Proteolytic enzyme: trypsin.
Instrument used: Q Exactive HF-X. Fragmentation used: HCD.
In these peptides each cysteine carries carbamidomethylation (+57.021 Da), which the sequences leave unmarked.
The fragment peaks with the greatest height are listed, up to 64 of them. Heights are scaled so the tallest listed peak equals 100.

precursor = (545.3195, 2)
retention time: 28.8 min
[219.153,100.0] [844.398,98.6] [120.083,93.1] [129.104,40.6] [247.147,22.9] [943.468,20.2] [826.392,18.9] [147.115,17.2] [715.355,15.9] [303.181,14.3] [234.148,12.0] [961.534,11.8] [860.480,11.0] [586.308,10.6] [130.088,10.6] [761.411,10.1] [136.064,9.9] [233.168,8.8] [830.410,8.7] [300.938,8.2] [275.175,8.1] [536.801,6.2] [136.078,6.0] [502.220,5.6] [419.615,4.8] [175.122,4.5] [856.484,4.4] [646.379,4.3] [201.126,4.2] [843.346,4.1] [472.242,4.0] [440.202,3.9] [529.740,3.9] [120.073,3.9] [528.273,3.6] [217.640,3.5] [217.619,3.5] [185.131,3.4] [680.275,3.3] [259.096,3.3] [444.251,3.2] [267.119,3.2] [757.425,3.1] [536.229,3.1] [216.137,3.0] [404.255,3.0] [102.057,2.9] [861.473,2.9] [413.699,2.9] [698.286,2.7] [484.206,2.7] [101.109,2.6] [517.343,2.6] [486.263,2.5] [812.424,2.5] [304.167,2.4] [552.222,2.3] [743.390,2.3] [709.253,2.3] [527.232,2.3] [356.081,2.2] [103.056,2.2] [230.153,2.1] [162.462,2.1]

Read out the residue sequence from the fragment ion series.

The precursor has m/z 545.3195 and charge 2+, which gives a neutral mass of 1088.624 Da.

The y ions, taken from the C-terminus, build up from water plus a proton (19.018):
y1 147.115: +128.097 = K
y2 234.148: +87.033 = S
y4 404.255: +170.107 = a gap that could be A + V, or G + L/I
y5 517.343: +113.088 = L/I
y6 646.379: +129.036 = E
y7 761.411: +115.032 = a gap consistent with D
y8 860.480: +99.069 = V
y9 961.534: +101.054 = T
Last y -> MH+ (whole peptide): 128.10 = K

b series read N-terminus first; origin at a proton (1.007):
b2 230.153: +229.146 = a gap that could be K + T
b4 444.251: +214.098 = a gap that could be D + V
b(n) 757.425: +313.174 = unidentified residues
b(n) 856.484: +99.059 = V
Delta mass, final b ion to full peptide (MH+ minus water): 215.14 = a gap that could be K + S

Across the two ladders, b 757.425 to the complement of y 404.255: 71.04 = A

These steps get as far as KTV<115.032>ELAVSK, leaving the gaps open. Read L as L or I.

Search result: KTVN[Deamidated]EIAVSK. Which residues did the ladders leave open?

115.032: N[Deamidated], 115.027 by calculation
The whole peptide comes to 1088.608 Da, against 1088.624 measured.

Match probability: 0.99
Fragment matches: 101.109 a1 | 102.057 immonium E | 129.104 y1-H2O | 130.088 y1-NH3 | 147.115 y1 | 216.137 y2-H2O | 230.153 b2 | 234.148 y2 | 404.255 y4 | 444.251 b4 | 517.343 y5 | 536.801 p-NH3++ | 646.379 y6 | 743.390 y7-H2O | 757.425 b7 | 761.411 y7 | 856.484 b8 | 860.480 y8 | 961.534 y9